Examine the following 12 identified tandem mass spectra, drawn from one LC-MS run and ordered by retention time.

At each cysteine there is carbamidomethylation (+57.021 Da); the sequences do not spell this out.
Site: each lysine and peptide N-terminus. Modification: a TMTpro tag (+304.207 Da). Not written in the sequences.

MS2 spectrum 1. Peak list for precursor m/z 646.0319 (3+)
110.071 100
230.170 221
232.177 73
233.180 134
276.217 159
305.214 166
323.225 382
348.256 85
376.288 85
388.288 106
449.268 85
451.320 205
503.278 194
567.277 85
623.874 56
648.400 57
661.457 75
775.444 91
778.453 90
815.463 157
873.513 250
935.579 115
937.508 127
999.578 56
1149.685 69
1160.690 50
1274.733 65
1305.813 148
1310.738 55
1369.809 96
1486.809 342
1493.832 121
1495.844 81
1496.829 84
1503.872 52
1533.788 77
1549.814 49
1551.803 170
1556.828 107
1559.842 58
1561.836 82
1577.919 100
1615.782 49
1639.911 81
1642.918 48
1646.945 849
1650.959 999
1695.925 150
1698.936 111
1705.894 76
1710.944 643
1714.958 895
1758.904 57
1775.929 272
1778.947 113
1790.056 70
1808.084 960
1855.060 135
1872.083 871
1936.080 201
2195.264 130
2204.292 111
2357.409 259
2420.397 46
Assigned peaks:
451.320	y1 +K
937.508	y5
1369.809	y6 +K
567.277	b2 +M[Oxidation]D
999.578	b3 +K
648.400	y3-CH4SO
873.513	y5-CH4SO
1305.813	y6-CH4SO
503.278	b2-CH4SO
935.579	b3-CH4SO
1160.690	b5-CH4SO
1274.733	b6-CH4SO
1936.080	p
305.214	cleaved tag
Plausible peptides:
1. M[Oxidation]DKPQNM[Oxidation]K [good]
Precursor mass error: -0.0 ppm; Share of listed intensity explained: 15%; Taxon: Rattus norvegicus

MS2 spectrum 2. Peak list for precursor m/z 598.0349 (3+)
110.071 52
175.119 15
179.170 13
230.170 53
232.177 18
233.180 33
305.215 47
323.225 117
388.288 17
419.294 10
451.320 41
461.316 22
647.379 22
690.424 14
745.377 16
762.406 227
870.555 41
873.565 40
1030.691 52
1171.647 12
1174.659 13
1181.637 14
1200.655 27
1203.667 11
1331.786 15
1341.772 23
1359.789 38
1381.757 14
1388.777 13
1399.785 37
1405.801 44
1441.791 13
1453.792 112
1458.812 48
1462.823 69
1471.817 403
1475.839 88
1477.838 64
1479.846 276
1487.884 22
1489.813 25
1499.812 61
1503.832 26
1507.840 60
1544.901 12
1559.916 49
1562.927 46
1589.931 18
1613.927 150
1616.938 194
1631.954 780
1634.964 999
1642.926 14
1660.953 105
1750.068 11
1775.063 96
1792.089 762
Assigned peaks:
451.320	y1 +K
1030.691	y3 +FK
1331.786	y6 +GED
461.316	b1 +R
647.379	b3 +GE
762.406	b4 +D
1341.772	b6 +FK
745.377	b4-NH3
1792.089	p
305.215	cleaved tag
Plausible peptides:
1. RGEDFKK [good]
Precursor mass error: +0.2 ppm; Share of listed intensity explained: 22%

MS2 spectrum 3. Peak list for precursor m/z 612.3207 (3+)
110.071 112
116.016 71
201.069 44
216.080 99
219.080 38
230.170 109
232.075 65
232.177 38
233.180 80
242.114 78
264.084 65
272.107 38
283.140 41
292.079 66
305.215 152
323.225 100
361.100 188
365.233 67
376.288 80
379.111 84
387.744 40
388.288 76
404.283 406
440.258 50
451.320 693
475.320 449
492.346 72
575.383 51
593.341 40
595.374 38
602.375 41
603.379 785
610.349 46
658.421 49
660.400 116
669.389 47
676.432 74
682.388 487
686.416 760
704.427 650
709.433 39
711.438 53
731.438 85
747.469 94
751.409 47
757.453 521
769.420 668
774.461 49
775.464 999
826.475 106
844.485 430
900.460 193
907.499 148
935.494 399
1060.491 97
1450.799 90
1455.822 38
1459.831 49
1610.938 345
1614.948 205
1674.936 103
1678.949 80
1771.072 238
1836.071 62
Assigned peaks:
451.320	y1 +K
682.388	y3 +AC
769.420	y4 +S
900.460	y5 +M
1060.491	y6 +C
404.283	b1 +V
475.320	b2 +A
603.379	b3 +Q
704.427	b4 +T
775.464	b5 +A
935.494	b6 +C
593.341	y2-H2O
751.409	y4-H2O
686.416	b4-H2O
757.453	b5-H2O
376.288	a1
575.383	a3
676.432	a4
747.469	a5
907.499	a6
201.069	internal-MS-H2O
219.080	internal-MS
232.075	internal-AC
264.084	internal-CM-CO
292.079	internal-CM
361.100	internal-CMS-H2O
379.111	internal-CMS
305.215	cleaved tag
Plausible peptides:
1. VAQTACMSACK [firm]
Precursor mass error: +0.3 ppm; Share of listed intensity explained: 71%; Taxon: Rattus norvegicus

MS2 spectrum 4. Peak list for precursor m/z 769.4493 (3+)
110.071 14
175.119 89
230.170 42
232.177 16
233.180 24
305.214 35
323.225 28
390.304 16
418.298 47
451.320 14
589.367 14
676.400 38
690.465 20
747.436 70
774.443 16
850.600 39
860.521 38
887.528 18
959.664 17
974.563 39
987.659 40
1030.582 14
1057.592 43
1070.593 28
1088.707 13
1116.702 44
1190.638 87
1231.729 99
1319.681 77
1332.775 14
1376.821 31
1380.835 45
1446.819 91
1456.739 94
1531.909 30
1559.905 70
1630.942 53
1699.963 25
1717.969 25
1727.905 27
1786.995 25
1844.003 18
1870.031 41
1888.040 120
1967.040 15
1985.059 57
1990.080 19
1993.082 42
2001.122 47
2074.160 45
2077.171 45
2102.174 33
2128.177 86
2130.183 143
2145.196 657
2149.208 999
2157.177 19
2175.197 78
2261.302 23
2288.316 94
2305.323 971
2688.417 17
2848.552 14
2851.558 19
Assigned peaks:
175.119	y1 +R
589.367	y5
676.400	y6 +S
747.436	y7 +A
860.521	y8 +L
974.563	y9 +N
1190.638	y11 +DT
1319.681	y12 +E
1456.739	y13 +H
418.298	b1 +L
850.600	b2 +K
987.659	b3 +H
1116.702	b4 +E
1231.729	b5 +D
1332.775	b6 +T
1446.819	b7 +N
1559.905	b8 +L
1630.942	b9 +A
1717.969	b10 +S
1057.592	y10-H2O
1699.963	b10-H2O
1786.995	b11-H2O
1888.040	b12-H2O
2001.122	b13-H2O
390.304	a1
959.664	a3
1088.707	a4
1531.909	a8
110.071	immonium H
305.214	cleaved tag
Plausible peptides:
1. LKHEDTNLASSTLLR [good]
2. LKHEDTNLASSTILR [speculative]
Precursor mass error: +0.4 ppm; Share of listed intensity explained: 28%

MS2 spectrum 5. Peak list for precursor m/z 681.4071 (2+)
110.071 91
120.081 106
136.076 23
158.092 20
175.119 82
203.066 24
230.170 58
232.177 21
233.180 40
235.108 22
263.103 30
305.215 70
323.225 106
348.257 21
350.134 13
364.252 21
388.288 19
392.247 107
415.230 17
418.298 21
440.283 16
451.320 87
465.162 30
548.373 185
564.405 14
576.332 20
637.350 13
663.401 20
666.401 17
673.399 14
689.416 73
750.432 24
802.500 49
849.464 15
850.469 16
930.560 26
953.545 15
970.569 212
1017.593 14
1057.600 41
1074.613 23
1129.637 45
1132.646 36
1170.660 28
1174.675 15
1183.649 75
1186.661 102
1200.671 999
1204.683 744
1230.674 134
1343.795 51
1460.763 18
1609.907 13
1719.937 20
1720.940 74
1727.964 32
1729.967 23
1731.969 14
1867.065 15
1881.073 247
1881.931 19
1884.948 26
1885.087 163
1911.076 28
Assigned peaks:
175.119	y1 +R
673.399	y6
970.569	y9 +PSL
392.247	b1 +S
576.332	b3 +PS
689.416	b4 +L
802.500	b5 +L
930.560	b6 +Q
1017.593	b7 +S
1074.613	b8 +G
158.092	y1-NH3
415.230	y4-NH3
953.545	y9-NH3
1170.660	b9-NH3
364.252	a1
305.215	cleaved tag
Plausible peptides:
1. SPSLLQSGIR [firm]
Precursor mass error: -0.2 ppm; Share of listed intensity explained: 17%; Taxon: Rattus norvegicus

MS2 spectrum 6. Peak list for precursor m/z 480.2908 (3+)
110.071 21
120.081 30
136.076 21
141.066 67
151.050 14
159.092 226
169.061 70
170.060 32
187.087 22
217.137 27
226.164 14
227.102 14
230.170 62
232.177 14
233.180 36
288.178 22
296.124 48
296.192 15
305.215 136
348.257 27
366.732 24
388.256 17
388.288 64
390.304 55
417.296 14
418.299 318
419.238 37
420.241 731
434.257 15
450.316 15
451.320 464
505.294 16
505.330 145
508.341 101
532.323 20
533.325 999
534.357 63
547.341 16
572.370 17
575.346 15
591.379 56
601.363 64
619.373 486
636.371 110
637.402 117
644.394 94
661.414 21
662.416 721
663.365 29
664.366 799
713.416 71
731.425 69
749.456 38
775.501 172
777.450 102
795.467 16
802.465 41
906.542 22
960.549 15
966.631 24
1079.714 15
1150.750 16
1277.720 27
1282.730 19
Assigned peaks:
451.320	y1 +K
226.164	y1++
637.402	y2 +W
795.467	y4 +SA
418.299	b1 +L
644.394	b3 +PE
731.425	b4 +S
802.465	b5 +A
713.416	b4-H2O
390.304	a1
159.092	immonium W
305.215	cleaved tag
Plausible peptides:
1. LPESAWK [firm]
Precursor mass error: +2.0 ppm; Share of listed intensity explained: 23%; Taxon: Rattus norvegicus

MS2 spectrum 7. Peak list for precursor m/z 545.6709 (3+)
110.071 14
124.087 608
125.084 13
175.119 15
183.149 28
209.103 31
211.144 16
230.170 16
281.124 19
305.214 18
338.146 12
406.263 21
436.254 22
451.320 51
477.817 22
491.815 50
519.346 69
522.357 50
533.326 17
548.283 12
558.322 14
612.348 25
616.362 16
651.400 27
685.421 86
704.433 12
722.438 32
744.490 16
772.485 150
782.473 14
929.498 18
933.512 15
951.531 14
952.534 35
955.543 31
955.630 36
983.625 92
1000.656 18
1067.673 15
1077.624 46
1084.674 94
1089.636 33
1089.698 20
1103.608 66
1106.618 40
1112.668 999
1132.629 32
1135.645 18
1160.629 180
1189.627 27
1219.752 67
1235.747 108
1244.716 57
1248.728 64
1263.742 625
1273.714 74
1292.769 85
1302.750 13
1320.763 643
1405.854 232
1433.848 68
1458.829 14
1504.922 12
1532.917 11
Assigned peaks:
451.320	y1 +K
522.357	y2 +A
651.400	y3 +E
722.438	y4 +A
406.263	b1 +T
519.346	b2 +I
704.433	y4-H2O
685.421	b4-H2O
782.473	b5-H2O
305.214	cleaved tag
Plausible peptides:
1. TIPSPLAEAK [good]
Precursor mass error: +0.5 ppm; Share of listed intensity explained: 7%; Taxon: Rattus norvegicus

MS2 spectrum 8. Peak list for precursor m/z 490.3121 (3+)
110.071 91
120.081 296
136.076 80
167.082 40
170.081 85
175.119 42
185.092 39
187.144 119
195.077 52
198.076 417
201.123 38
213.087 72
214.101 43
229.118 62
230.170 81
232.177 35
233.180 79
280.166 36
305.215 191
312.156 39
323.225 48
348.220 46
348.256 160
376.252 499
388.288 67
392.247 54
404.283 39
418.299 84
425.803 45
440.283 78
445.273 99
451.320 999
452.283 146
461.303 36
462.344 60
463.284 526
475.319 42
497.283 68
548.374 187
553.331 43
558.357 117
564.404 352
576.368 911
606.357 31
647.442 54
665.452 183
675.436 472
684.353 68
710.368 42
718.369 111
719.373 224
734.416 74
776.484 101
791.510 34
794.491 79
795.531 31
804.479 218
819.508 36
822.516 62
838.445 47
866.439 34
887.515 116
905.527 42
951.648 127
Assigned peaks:
451.320	y1 +K
564.404	y2 +L
665.452	y3 +T
794.491	y4 +E
376.252	b1 +A
463.284	b2 +S
576.368	b3 +I
675.436	b4 +V
804.479	b5 +E
905.527	b6 +T
647.442	y3-H2O
776.484	y4-H2O
445.273	b2-H2O
558.357	b3-H2O
887.515	b6-H2O
348.256	a1
548.374	a3
201.123	internal-SI
229.118	internal-VE
305.215	cleaved tag
Plausible peptides:
1. ASIVETLK [firm]
Precursor mass error: -0.9 ppm; Share of listed intensity explained: 61%; Taxon: Rattus norvegicus

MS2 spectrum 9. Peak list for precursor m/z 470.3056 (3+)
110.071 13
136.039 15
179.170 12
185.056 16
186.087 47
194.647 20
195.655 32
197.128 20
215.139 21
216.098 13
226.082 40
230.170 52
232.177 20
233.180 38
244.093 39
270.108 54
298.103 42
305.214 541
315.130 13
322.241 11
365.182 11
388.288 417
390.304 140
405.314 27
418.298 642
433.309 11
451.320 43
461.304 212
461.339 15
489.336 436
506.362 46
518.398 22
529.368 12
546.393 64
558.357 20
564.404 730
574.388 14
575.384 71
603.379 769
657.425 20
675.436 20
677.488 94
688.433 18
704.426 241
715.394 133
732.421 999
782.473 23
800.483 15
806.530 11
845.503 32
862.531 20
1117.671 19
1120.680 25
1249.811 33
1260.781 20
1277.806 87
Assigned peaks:
564.404	y2 +KL
677.488	y3 +L
806.530	y4 +E
418.298	b1 +I
489.336	b2 +A
603.379	b3 +N
732.421	b4 +E
845.503	b5 +L
1277.806	b6 +K
546.393	y2-H2O
715.394	b4-NH3
1260.781	b6-NH3
390.304	a1
461.339	a2
575.384	a3
704.426	a4
1249.811	a6
186.087	internal-AN
216.098	internal-NE-CO
226.082	internal-NE-H2O
244.093	internal-NE
315.130	internal-ANE
657.425	internal-ELK-H2O
675.436	internal-ELK
305.214	cleaved tag
Plausible peptides:
1. IANELKL [good]
2. LANEIKL [speculative]
Precursor mass error: +0.2 ppm; Share of listed intensity explained: 80%

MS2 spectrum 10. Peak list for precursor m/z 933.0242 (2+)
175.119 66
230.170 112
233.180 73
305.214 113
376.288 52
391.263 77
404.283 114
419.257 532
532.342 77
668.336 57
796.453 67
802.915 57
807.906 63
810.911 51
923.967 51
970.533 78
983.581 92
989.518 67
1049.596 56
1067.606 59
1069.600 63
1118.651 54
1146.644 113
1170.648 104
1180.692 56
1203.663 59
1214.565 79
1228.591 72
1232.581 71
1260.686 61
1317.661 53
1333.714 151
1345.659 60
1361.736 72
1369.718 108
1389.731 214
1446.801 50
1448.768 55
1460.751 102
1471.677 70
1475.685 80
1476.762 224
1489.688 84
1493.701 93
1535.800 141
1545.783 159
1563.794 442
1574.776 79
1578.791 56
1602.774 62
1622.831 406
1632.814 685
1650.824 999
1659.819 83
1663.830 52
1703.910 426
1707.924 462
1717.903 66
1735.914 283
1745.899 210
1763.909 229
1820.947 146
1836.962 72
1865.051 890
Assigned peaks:
175.119	y1 +R
970.533	y9
1069.600	y10 +V
1170.648	y11 +T
1333.714	y12 +Y
1446.801	y13 +I
419.257	b1 +N
532.342	b2 +I
796.453	b4 +YT
1067.606	b7 +VTA
1180.692	b8 +L
668.336	y6-NH3
1049.596	b7-H2O
391.263	a1
1865.051	p
305.214	cleaved tag
Plausible peptides:
1. NIYTVTALPIGNER [good]
Precursor mass error: -2.2 ppm; Share of listed intensity explained: 25%; Taxon: Rattus norvegicus

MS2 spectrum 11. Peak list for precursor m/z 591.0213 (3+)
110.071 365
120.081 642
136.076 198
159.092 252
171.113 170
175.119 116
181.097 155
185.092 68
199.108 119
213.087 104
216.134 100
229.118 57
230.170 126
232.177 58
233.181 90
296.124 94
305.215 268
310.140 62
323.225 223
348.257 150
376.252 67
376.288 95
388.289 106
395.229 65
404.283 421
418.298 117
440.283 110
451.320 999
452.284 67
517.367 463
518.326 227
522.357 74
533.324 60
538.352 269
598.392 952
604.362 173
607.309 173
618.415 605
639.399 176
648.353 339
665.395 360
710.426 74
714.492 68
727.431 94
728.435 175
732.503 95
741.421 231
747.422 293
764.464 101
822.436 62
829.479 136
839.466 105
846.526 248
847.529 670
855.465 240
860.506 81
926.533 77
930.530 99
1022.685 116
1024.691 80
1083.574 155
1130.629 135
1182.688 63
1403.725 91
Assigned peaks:
451.320	y1 +K
598.392	y2 +F
727.431	y3 +E
404.283	b1 +V
517.367	b2 +L
618.415	b3 +T
846.526	b5 +ID
376.288	a1
120.081	immonium F
305.215	cleaved tag
Plausible peptides:
1. VLTIDPTEFK [firm]
Precursor mass error: -0.2 ppm; Share of listed intensity explained: 37%; Taxon: Rattus norvegicus

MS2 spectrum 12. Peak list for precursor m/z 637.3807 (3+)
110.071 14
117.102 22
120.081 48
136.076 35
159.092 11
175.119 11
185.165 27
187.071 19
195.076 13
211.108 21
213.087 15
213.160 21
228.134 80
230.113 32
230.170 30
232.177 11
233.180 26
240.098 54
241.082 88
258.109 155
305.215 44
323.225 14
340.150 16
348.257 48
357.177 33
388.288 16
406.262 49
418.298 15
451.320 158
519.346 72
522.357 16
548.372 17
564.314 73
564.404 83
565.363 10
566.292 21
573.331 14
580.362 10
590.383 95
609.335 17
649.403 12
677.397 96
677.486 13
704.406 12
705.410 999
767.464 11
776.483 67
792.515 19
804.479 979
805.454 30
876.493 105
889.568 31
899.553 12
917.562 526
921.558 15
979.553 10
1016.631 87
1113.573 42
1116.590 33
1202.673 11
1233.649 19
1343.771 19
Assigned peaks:
451.320	y1 +K
564.404	y2 +I
677.486	y3 +I
792.515	y4 +D
921.558	y5 +E
564.314	b3 +MAG
677.397	b4 +L
805.454	b5 +Q
876.493	b6 +A
1233.649	b9 +LED
1016.631	y6-H2O
649.403	a4
305.215	cleaved tag
Plausible peptides:
1. MAGLQALEDIIK [good]
Precursor mass error: -0.0 ppm; Share of listed intensity explained: 16%; Taxon: Rattus norvegicus

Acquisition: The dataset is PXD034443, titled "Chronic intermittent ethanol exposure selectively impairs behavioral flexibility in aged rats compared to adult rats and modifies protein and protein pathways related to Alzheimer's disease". Source organism: Rattus norvegicus. Sample details: material: hippocampus; time: aged (70 weeks old at start); tmt mix: ethanol gavage and water gavage rats; fraction: 9. Protease used: trypsin. These spectra were measured on Q Exactive HF.